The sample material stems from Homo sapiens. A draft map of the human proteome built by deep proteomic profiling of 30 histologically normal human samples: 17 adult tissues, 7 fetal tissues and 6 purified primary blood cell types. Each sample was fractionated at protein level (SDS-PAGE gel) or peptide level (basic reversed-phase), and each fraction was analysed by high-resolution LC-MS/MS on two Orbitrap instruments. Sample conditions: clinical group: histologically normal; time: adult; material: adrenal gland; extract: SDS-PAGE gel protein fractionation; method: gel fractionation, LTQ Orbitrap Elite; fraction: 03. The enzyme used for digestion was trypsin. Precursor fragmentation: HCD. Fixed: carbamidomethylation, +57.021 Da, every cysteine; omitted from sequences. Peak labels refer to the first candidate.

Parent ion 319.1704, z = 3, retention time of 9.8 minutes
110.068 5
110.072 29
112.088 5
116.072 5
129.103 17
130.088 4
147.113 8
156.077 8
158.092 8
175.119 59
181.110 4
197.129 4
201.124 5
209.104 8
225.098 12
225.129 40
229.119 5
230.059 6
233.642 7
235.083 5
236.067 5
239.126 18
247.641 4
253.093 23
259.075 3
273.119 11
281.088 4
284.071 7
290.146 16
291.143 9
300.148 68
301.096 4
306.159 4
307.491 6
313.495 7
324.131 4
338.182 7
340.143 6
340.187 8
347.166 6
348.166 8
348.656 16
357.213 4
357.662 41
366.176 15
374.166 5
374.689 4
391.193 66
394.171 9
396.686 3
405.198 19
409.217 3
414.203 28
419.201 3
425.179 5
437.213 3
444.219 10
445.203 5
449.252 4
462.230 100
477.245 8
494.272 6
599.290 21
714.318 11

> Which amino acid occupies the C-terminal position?
Arginine (R)

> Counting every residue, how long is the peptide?
Peptide length = 8 residues.

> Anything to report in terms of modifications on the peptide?
No, none.

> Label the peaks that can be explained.
462.230 (y4), 300.148 (y5(2+)), 391.193 (y3), 175.119 (y1), 357.662 (y6(2+)), 110.072 (imm H), 414.203 (y7(2+)), 253.093 (internal DH), 599.290 (y5), 405.198 (y7-H2O(2+)), 239.126 (b4-NH3(2+)), 348.656 (y6-H2O(2+)), 290.146 (y2), 366.176 (internal LDH), 225.098 (internal DH-CO), 714.318 (y6), 273.119 (y2-NH3), 444.219 (y4-H2O), 291.143 (y5-H2O(2+)), 340.187 (b3-NH3), 209.104 (internal HA), 477.245 (b4-NH3), 158.092 (y1-NH3), 313.495 (precursor-NH3(3+)), 494.272 (b4), 112.088 (imm R-NH3), 229.119 (internal LD), 445.203 (y4-NH3), 374.166 (y3-NH3), 201.124 (internal LD-CO), 425.179 (internal DHAT), 357.213 (b3), 247.641 (b4(2+)), 324.131 (internal DHA), 181.110 (internal HA-CO), 437.213 (internal LDHA)

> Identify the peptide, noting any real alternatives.
- KLDHATDR	99%

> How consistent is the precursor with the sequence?
By calculation the m/z is 319.1700, which means an error of +1.1 ppm.

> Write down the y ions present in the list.
y1, y2, y3, y4, y5, y6 and y7.

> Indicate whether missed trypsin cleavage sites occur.
1, namely after K1.